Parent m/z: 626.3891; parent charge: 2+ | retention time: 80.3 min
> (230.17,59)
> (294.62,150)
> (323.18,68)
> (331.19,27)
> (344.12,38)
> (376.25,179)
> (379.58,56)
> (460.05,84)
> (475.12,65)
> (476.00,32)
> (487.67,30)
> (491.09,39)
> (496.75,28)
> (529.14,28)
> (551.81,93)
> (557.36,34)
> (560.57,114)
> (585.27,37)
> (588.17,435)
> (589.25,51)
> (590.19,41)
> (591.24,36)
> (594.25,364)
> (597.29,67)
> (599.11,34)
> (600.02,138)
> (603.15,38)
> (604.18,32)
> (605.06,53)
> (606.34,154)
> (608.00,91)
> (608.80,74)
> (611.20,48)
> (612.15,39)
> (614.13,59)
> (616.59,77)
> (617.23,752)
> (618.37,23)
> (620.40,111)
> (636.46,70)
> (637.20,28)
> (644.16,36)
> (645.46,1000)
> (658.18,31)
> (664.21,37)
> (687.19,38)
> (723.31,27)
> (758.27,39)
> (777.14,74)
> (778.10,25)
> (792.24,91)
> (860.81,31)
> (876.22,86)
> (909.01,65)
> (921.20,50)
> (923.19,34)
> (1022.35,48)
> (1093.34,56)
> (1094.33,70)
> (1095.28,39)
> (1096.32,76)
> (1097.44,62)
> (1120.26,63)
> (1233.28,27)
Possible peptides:
1. (+229.16)-TEGFLVK(+229.16) | likely
Measured neutral mass: 1250.764 Da
Fragment assignments:
mz,ion
376.25,y1
460.05,b2
475.12,y2
588.17,y3
589.25,y3 M+1
617.23,p-H2O 2+
664.21,b4
777.14,b5
778.10,b5 M+1
792.24,y5
876.22,b6
921.20,y6

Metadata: Species sampled: Mus musculus. The proteins had been digested by trypsin. Which fragmentation method? CID. Low-resolution MS/MS; allow 0.5 m/z on fragment masses.